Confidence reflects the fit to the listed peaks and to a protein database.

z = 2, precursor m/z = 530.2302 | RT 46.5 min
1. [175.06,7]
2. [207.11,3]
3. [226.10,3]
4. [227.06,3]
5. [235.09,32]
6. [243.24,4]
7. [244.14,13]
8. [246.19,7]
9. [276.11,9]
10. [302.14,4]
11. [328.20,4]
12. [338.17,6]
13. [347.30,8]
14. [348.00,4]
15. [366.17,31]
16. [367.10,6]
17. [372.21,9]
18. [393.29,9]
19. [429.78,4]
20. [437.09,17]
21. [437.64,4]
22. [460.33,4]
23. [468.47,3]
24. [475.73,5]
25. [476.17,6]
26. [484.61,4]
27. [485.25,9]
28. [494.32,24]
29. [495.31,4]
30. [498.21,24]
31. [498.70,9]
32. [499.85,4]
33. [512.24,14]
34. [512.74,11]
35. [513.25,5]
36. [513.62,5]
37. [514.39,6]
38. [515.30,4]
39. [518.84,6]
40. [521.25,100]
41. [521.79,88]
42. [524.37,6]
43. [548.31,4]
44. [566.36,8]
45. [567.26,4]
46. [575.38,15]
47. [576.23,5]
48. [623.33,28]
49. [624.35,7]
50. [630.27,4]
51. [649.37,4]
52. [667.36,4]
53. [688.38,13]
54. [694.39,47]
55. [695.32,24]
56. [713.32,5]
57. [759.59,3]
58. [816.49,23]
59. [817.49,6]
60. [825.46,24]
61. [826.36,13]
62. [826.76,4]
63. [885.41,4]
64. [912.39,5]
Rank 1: M(+15.99)SMAETFAR
Posterior probability: 0.99
Modified residues: oxidation on M1
Calculated mass: 1058.4525 Da
Error: -6.3 ppm
Fragment ions: a_2 (207.11) | b_2 (235.09) | y_2 (246.19) | a_3 (338.17) | b_3 (366.17) | b_3 M+1 (367.10) | y_3 (393.29) | b_4 (437.09) | y_4 (494.32) | y_4 M+1 (495.31) | parent-18^2 (521.25) | b_5-18 (548.31) | b_5 (566.36) | y_5 (623.33) | y_5 M+1 (624.35) | b_6 (667.36) | y_6 (694.39) | y_6 M+1 (695.32) | y_7 (825.46) | y_7 M+1 (826.36) | b_8 (885.41) | y_8 (912.39)

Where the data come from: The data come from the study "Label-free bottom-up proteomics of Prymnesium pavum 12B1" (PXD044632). Source species: Prymnesium parvum. Recorded for this sample: strain: 12B1; material: lyophilized cell pellet; extract: tryptic peptides (urea/SDS lysate). The digest was prepared with trypsin. Mass spectrometer Orbitrap Fusion, fragmentation CID. Low-resolution MS/MS; allow 0.5 m/z on fragment masses.